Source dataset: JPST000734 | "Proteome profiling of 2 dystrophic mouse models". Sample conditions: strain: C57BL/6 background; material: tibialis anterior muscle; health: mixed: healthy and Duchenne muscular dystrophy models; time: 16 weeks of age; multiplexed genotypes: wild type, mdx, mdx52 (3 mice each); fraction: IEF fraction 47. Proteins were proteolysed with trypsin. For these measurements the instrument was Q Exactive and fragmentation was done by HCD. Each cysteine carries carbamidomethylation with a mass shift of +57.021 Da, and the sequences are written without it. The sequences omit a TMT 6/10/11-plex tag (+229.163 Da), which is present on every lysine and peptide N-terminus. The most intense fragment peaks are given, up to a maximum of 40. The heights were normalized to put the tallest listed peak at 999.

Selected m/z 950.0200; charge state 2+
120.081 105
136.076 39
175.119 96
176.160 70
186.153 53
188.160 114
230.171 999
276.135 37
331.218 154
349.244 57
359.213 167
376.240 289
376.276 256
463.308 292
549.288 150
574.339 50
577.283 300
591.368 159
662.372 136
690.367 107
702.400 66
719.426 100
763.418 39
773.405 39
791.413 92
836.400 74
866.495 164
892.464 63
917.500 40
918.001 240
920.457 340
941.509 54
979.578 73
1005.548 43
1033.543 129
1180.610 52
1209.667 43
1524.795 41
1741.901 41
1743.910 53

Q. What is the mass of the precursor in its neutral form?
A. 1898.025 Da, the result of (m/z minus 1.00728) times 2.

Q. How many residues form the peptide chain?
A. A total of 11 residues.

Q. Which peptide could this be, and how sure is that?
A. {"EW(+31.99)LTELFQQSK": 0.90}

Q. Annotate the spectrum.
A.
120.08 → imm. F
230.17 → tag ion
276.14 → int FQ
331.22 → a1
359.21 → b1
376.28 → y1
463.31 → y2
549.29 → a2
574.34 → y3-17
577.28 → b2
591.37 → y3
662.37 → a3
690.37 → b3
702.40 → y4-17
719.43 → y4
763.42 → a4
773.41 → b4-18
791.41 → b4
866.50 → y5
892.46 → a5
920.46 → b5
941.51 → parent-17(2+)
979.58 → y6
1005.55 → a6
1033.54 → b6
1180.61 → b7
1209.67 → y8

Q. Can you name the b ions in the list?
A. b1, b2, b3, b4, b5, b6 and b7.